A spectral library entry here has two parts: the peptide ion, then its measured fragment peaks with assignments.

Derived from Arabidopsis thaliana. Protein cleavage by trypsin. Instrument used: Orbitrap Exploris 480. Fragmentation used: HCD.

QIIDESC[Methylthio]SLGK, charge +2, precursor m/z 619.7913
120.081	33	?
122.010	7	?
129.066	16	?
129.103	59	y1-H2O
130.086	25	y1-NH3
136.076	40	?
147.113	35	y1
159.092	19	?
169.134	14	?
171.150	14	?
173.129	13	internal SL-CO
175.119	20	?
183.113	17	internal SL-H2O
183.150	6	?
186.124	9	y2-H2O
187.109	11	y2-NH3
188.071	17	?
196.145	51	?
197.129	59	?
200.141	7	?
201.124	31	internal SL
204.135	48	y2
212.104	10	?
214.156	100	a2
224.140	27	b2-H2O
225.124	9	b2-NH3
227.287	18	?
227.303	28	?
228.135	6	?
229.119	22	internal ID
237.038	7	internal SC[Methylthio]
237.124	14	?
242.150	26	b2
244.166	17	?
245.078	15	internal DE
251.151	19	?
265.119	6	?
317.219	20	y3
338.184	10	?
358.162	7	internal IDE
404.252	19	y4
452.250	6	b4-H2O
550.125	6	?
553.249	11	y5
580.311	11	?
610.788	54	parent-H2O++
640.280	37	y6
645.202	6	?
668.327	8	b6-H2O
717.373	16	?
747.371	12	?
750.346	6	?
751.318	11	y7-H2O
769.322	34	y7
787.334	7	?
804.364	14	?
848.417	11	?
866.338	10	y8-H2O
884.351	94	y8
886.346	11	?
904.359	17	b8-H2O
997.436	77	y9
1011.478	13	?
1110.534	7	?
Probability correct: 99%

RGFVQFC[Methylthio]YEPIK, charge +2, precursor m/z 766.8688
120.081	18	F immonium
122.010	5	?
129.103	25	y1-H2O
130.087	22	y1-NH3
136.076	29	Y immonium
143.119	9	?
147.113	41	y1
171.114	7	?
183.114	4	?
183.150	23	?
185.129	7	?
201.124	9	?
211.145	15	?
221.129	53	?
227.296	15	?
229.119	7	?
239.115	5	?
249.125	45	?
260.198	9	y2
277.119	7	?
293.114	5	?
298.214	7	?
357.251	43	y3
376.188	6	?
378.168	54	?
383.205	9	?
442.699	6	b7++
449.241	5	?
468.283	5	y4-H2O
477.236	17	?
484.252	10	?
524.240	5	?
588.329	8	b5
627.239	7	?
639.273	9	?
656.299	10	?
698.281	6	?
735.398	14	b6
740.325	10	?
758.364	7	parent-NH3++
771.329	21	?
783.365	5	?
793.348	4	?
811.362	14	?
854.368	5	?
872.378	26	?
884.395	24	b7
924.449	6	?
925.405	6	?
943.415	32	?
959.428	6	?
1019.464	12	a8
1047.458	23	b8
1056.501	21	?
1121.550	5	?
1131.480	4	?
1148.506	42	a9
1155.568	7	?
1159.472	7	b9-NH3
1176.501	100	b9
1192.587	5	?
1284.618	5	?
1358.645	20	y11-H2O
1386.636	14	b11
Probability correct: 90%

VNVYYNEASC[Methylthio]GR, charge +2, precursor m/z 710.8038
120.081	1	?
127.087	2	?
129.103	2	?
136.076	18	Y immonium
141.103	3	?
143.082	5	?
147.113	2	?
158.093	1	y1-NH3
169.098	12	?
175.120	2	y1
186.124	14	a2
197.093	12	b2-NH3
214.119	100	b2
227.301	3	?
232.141	2	y2
235.145	6	internal VY-CO
244.094	2	internal NE
257.162	1	?
261.124	1	?
263.140	4	internal VY
268.167	9	?
278.114	1	internal YN
285.193	2	a3
296.162	4	b3-NH3
299.140	4	internal YY-CO
313.188	23	b3
315.132	1	internal NEA
327.135	2	internal YY
332.163	2	?
377.183	6	internal NVY
381.139	3	y3
407.157	1	internal YNE
431.231	7	?
448.257	2	a4
451.144	1	y4-NH3
468.171	8	y4
476.252	1	b4
539.208	16	y5
540.203	2	?
650.240	2	y6-H2O
668.251	11	y6
765.269	3	y7-NH3
782.295	34	y7
790.413	2	?
793.262	2	?
818.408	2	?
840.420	2	?
880.439	2	?
891.460	1	?
902.454	3	?
927.344	2	y8-H2O
928.332	4	y8-NH3
945.359	66	y8
956.329	2	?
1090.411	2	y9-H2O
1091.398	3	y9-NH3
1108.422	71	y9
1119.395	1	?
1125.545	3	?
1190.469	1	y10-NH3
1207.491	27	y10
1217.475	1	?
1321.534	4	y11
1332.503	5	?
Probability correct: 99%